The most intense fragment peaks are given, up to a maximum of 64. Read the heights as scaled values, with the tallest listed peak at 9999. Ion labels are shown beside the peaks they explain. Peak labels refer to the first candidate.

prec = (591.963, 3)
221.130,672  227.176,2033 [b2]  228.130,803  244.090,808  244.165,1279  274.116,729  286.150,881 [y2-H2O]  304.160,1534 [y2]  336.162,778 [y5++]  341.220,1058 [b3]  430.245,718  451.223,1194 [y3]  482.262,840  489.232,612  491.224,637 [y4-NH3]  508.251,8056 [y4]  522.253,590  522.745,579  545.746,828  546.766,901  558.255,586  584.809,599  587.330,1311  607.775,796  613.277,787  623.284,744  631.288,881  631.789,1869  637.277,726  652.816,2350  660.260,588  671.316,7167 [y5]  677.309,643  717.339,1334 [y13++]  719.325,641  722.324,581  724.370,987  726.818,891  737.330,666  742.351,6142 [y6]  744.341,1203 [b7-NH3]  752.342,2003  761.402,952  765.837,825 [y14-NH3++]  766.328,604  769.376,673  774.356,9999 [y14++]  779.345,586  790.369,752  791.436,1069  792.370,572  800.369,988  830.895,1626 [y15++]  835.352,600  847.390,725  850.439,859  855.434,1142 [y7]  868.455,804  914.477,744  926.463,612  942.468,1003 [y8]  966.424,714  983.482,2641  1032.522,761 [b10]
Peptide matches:
1. IINEPTAASLAYGFER with a sodium ion in place of a proton (+21.982 Da) (unlocalised), probable, 90%
Observed mass: 1772.867 Da

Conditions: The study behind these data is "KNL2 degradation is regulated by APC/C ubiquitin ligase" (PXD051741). In terms of species, the sample is from Arabidopsis thaliana. Experimental condition: extract: IgG bead affinity purification, in-gel tryptic digest. Proteolysis was carried out with trypsin. Instrument | maXis.